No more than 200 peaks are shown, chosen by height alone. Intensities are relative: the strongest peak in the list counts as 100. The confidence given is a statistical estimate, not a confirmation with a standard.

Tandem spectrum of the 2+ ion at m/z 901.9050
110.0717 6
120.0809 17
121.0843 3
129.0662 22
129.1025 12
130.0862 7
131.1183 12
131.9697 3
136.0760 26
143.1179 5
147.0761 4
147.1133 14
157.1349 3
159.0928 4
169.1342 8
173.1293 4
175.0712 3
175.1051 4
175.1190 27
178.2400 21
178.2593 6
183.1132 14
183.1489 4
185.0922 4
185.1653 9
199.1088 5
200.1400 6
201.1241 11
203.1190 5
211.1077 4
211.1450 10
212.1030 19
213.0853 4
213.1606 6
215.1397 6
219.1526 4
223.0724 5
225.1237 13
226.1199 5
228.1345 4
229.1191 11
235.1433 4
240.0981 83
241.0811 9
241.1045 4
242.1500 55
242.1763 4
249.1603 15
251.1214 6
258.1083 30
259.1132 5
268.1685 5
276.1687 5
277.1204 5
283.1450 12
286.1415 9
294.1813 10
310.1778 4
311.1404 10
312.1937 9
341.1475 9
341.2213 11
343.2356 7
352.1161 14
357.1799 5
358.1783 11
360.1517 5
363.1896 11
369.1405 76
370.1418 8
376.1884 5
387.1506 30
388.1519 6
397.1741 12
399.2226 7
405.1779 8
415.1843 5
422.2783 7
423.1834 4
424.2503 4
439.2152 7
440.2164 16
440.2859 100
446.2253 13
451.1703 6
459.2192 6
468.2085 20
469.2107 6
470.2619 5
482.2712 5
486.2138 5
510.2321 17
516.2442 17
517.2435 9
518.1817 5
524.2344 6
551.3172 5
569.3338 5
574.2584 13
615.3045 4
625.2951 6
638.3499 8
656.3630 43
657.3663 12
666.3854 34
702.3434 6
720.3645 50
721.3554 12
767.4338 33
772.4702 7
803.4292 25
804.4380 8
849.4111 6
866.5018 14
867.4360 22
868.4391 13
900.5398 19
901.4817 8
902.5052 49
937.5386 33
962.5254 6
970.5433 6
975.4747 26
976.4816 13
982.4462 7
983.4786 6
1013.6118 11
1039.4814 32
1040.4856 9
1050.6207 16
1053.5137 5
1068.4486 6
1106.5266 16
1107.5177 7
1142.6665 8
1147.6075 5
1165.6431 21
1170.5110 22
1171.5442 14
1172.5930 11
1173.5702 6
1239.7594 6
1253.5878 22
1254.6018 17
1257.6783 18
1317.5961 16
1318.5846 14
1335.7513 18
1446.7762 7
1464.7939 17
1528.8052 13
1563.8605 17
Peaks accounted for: 120.08: immonium F | 121.08: immonium F 13C | 129.10: y1-H2O | 130.09: y1-NH3 | 147.11: y1 | 240.10: b2-H2O | 241.08: b2-NH3 | 258.11: b2 | 259.11: b2 13C | 357.18: internal QEV | 358.18: internal PLM(+15.99) | 363.19: y3 | 369.14: b3-H2O | 370.14: b3-H2O 13C | 376.19: internal EVF | 387.15: b3 | 388.15: b3 13C | 446.23: y4-CH4SO | 451.17: internal FMGD | 468.21: b4-H2O | 469.21: b4-H2O 13C | 486.21: b4 | 510.23: y4 | 574.26: internal PLM(+15.99)TD | 656.36: y6-CH4SO | 657.37: y6-CH4SO 13C | 702.34: y6-H2O | 720.36: y6 | 803.43: y7-CH4SO | 804.44: y7-CH4SO 13C | 849.41: y7-H2O | 867.44: y7 | 868.44: y7 13C | 982.45: y8 | 1039.48: y9 | 1040.49: y9 13C | 1106.53: y10-CH4SO | 1170.51: y10 | 1253.59: y11-CH4SO | 1254.60: y11-CH4SO 13C | 1317.60: y11
Proposed sequence: EQEVFMGDFPLM(+15.99)TDK, 99%
Formula: C79H119N17O27S2
Calculated monoisotopic mass: 1801.7903 Da
Bonds covered: 11 of 14
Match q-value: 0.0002
Observed mass: 1801.795 Da
Order taken from the database: E1-Q2, P10-L11, T13-D14

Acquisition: Organism(s): Moorella thermoacetica ATCC 39073. Recorded for this sample: strain: ATCC 39073. For digestion, trypsin was used. The peptide ions were fragmented by HCD; the mass spectrometer was Orbitrap Fusion Lumos.